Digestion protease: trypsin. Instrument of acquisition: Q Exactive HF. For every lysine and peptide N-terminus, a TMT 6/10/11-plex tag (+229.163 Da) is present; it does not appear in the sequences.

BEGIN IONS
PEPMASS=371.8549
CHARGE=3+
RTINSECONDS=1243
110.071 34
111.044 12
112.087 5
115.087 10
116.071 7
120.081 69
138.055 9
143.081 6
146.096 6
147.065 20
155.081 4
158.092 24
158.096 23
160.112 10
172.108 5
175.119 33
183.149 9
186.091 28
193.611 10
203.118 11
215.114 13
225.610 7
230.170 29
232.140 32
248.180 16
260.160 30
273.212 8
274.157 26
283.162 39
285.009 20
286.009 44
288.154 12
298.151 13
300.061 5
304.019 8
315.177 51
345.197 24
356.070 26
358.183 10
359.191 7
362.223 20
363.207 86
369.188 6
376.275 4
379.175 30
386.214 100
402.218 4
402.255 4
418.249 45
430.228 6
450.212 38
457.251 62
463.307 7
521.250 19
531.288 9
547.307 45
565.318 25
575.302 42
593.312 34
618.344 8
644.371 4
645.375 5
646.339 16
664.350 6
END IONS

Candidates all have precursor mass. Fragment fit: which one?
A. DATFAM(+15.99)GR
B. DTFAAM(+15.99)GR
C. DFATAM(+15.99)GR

Option B. Matching the b and y ions to the spectrum gives 7 for A, 9 for B and 7 for C.

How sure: high, 99%
What each peak is:
175.119 y1
232.140 y2
379.175 y3
450.212 y4
225.610 y4 2+
521.250 y5
345.197 b1
593.312 b3
664.350 b4
158.092 y1-NH3
215.114 y2-NH3
315.177 y3-CH4SO
386.214 y4-CH4SO
193.611 y4-CH4SO 2+
457.251 y5-CH4SO
575.302 b3-H2O
646.339 b4-H2O
418.249 a2
565.318 a3
112.087 imm R-NH3
120.081 imm F
230.170 intact tag